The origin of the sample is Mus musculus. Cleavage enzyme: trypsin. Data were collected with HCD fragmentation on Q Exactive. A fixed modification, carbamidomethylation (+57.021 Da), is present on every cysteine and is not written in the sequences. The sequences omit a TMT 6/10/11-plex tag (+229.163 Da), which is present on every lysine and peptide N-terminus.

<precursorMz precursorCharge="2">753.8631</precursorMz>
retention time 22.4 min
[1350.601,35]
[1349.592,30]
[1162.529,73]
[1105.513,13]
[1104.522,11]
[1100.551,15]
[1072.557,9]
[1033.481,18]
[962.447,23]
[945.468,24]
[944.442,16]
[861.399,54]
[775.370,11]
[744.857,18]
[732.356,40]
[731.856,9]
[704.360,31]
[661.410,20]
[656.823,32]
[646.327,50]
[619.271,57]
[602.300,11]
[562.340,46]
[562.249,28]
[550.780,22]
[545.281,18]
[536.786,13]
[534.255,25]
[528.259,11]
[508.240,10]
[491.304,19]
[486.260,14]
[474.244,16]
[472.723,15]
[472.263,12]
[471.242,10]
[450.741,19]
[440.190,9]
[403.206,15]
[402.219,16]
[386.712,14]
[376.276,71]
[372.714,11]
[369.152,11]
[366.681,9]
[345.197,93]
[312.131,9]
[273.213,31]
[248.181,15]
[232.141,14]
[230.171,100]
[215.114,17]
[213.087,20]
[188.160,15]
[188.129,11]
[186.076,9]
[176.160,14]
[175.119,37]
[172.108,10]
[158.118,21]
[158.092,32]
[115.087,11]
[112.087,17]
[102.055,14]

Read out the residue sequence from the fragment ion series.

For the precursor at m/z 753.8631 in charge state 2+, the neutral mass is 1505.712 Da.

The y ions, taken from the C-terminus, build up from water plus a proton (19.018):
y1 175.119: +156.101 = R
y2 232.141: +57.022 = G
y4 403.206: +171.065 = a gap that fits G + N (order open)
y5 474.244: +71.038 = A
y6 545.281: +71.037 = A
y7 646.327: +101.046 = T
y8 775.370: +129.043 = E
y10 945.468: +170.098 = a gap that fits A + V, or G + L/I (order open)
y11 1105.513: +160.045 = C(+57.02)
y12 1162.529: +57.016 = G
MH+ exceeds the last y ion by 344.19, corresponding to D with the terminal +229.16

The b ladder begins at 1.007 (a proton) and is read from the N-terminus:
b1 345.197: +344.190 = D with the terminal +229.16
b2 402.219: +57.022 = G
b3 562.249: +160.030 = C(+57.02)
b4 619.271: +57.022 = G
b5 732.356: +113.085 = L/I
b6 861.399: +129.043 = E
b7 962.447: +101.048 = T
b8 1033.481: +71.034 = A
b9 1104.522: +71.041 = A

Sequence with mass gaps: DGCGLETAA(171.065 Da)GR. Each L may be isoleucine.

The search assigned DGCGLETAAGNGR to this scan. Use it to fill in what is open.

Gap 171.065 -> GN (171.064)
Whole peptide: calculated 1505.710 Da, measured 1505.712.

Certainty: firm, 99%
What each peak is: 102.055 -> imm(E), 112.087 -> imm(R-NH3), 158.092 -> y(1)-NH3, 175.119 -> y(1), 215.114 -> y(2)-NH3, 230.171 -> cleaved tag, 232.141 -> y(2), 345.197 -> b(1), 402.219 -> b(2), 403.206 -> y(4), 474.244 -> y(5), 534.255 -> a(3), 545.281 -> y(6), 562.249 -> b(3), 619.271 -> b(4), 646.327 -> y(7), 704.360 -> a(5), 732.356 -> b(5), 744.857 -> precursor-H2O(2+), 775.370 -> y(8), 861.399 -> b(6), 944.442 -> b(7)-H2O, 945.468 -> y(10), 962.447 -> b(7), 1033.481 -> b(8), 1104.522 -> b(9), 1105.513 -> y(11), 1162.529 -> y(12)